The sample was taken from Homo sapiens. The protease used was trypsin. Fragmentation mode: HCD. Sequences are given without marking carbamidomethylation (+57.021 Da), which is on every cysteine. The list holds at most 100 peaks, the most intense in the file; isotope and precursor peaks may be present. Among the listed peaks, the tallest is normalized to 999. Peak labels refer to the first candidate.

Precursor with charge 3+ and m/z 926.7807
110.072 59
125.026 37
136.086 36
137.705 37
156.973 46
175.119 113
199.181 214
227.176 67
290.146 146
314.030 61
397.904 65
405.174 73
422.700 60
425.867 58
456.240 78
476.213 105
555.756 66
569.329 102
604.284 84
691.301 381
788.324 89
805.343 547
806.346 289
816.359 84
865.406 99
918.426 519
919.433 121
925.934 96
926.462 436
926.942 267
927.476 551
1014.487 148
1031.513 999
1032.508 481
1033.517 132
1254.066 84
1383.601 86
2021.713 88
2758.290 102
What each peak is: [(175.119, "y1+"), (290.146, "y2+"), (405.174, "y3+"), (476.213, "y4+"), (691.301, "y6+"), (805.343, "y7+"), (918.426, "y8+"), (1031.513, "y9+"), (227.176, "b2+"), (569.329, "b5+"), (788.324, "y7-NH3+"), (1014.487, "y9-NH3+"), (199.181, "a2+"), (806.346, "y7+ iso1"), (919.433, "y8+ iso1"), (1032.508, "y9+ iso1"), (1033.517, "y9+ iso2")]
Assignment: LIDNLNSSDSSVSSNNVLLNSQADDR as its M+1 isotope (very likely, 90%)
Modifications: none | Calculated mass: 2776.3111 Da | Share of listed intensity explained: 64% | Bonds covered: 10 of 25 | From protein: Centrosome-associated protein ALMS1 (ALMS1, Q8TCU4) | Observed mass: 2777.320 Da (M+1 peak) | Order not shown by the fragments: D3-L5, N6-V17, S21-Q22